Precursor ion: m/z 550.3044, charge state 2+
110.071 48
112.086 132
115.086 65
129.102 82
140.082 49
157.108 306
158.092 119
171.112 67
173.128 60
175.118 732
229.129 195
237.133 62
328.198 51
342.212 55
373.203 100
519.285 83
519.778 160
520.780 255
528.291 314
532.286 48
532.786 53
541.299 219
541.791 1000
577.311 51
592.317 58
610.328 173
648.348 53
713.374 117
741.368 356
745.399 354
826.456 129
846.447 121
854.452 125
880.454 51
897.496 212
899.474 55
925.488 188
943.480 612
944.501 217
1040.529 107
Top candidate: RPTPASMLAR
Confidence in the match: 99%
Other candidates: none close
Molecular formula: C46H82N16O13S
Calculated mass: 1098.5968 Da
Error: -2.3 ppm
Share of listed intensity explained: 67%
Bonds covered: 8 of 9
Fragment ions:
y1: 175.118
y5: 577.311
y6: 648.348
y7: 745.399
y7(2+): 373.203
y8: 846.447
b6: 610.328
b7: 741.368
b8: 854.452
b9: 925.488
y1-H2O: 157.108
y1-NH3: 158.092
y2-NH3: 229.129
y3-NH3: 342.212
b2-NH3: 237.133
b6-H2O: 592.317
a7: 713.374
a8: 826.456
a9: 897.496
precursor-H2O(2+): 541.299
precursor-NH3(2+): 541.791
R-NH3 immonium: 112.086

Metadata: The sample comes from Homo sapiens. Conditions of this sample: clinical group: histologically normal; time: adult; material: CD8+ T cells; extract: basic reversed-phase peptide fractionation; method: basic reversed-phase fractionation, LTQ Orbitrap Elite; fraction: 08. The proteins had been digested by trypsin. Fragmentation | HCD.